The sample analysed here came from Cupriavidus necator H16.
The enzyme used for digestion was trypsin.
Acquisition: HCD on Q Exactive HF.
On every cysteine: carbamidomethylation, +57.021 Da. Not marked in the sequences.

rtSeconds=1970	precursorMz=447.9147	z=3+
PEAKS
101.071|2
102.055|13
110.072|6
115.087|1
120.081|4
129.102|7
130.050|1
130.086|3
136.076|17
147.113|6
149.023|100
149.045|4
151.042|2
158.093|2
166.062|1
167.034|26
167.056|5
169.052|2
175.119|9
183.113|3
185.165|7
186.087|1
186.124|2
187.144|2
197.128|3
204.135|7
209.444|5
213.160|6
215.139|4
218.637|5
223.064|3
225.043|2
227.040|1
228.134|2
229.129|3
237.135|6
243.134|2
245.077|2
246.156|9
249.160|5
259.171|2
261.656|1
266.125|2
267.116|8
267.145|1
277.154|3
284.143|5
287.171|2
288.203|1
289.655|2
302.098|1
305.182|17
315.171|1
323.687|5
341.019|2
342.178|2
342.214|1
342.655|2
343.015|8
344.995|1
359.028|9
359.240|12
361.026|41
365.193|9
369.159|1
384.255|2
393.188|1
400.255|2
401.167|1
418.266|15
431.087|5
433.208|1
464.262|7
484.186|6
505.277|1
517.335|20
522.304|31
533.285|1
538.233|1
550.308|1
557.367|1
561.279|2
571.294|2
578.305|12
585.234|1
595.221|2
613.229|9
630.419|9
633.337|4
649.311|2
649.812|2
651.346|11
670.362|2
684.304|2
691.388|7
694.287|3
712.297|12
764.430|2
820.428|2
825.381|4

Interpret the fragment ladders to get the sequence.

The precursor at m/z 447.9147 with charge 3+ has a neutral mass of 1340.722 Da.

The y series is read from the C-terminus and starts from water plus a proton (19.018):
y1 175.119: +156.101 = R
y2 246.156: +71.037 = A
y3 359.240: +113.084 = L/I
y4 522.304: +163.064 = Y
y5 651.346: +129.042 = E
y6 764.430: +113.084 = L/I
Taking the last y ion from MH+ leaves 577.30 = a gap that this step does not resolve

b series, N-terminal end first, starting from the mass of a proton (1.007):
b2 237.135: +236.128 = a gap that may be H + V (this step gives no order)
b3 365.193: +128.058 = Q
b4 464.262: +99.069 = V
b5 578.305: +114.043 = N
b6 691.388: +113.083 = L/I
b7 820.428: +129.040 = E

Putting the steps together: {236.128}QVNLEYLAR. This is not a full sequence. L is written for L/I.

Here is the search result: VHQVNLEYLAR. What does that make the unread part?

236.128: VH, 236.127 by calculation
Its calculated mass is 1340.720 Da, and the precursor gives 1340.722.

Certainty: very strong
Matched peaks:
y4+: 522.30
imm. Y: 136.08
imm. E: 102.06
y3+: 359.24
b5+: 578.31
y5+: 651.35
b3+: 365.19
y2+: 246.16
y1+: 175.12
b6+: 691.39
b4+: 464.26
imm. H: 110.07
b2+: 237.14
y5-H2O+: 633.34
y2-NH3+: 229.13
b5++: 289.66
b5-NH3+: 561.28
b7+: 820.43
y1-NH3+: 158.09
int QVN: 342.18
y6+: 764.43
imm. Q: 101.07
a5+: 550.31
y4++: 261.66
y3-NH3+: 342.21
y4-NH3+: 505.28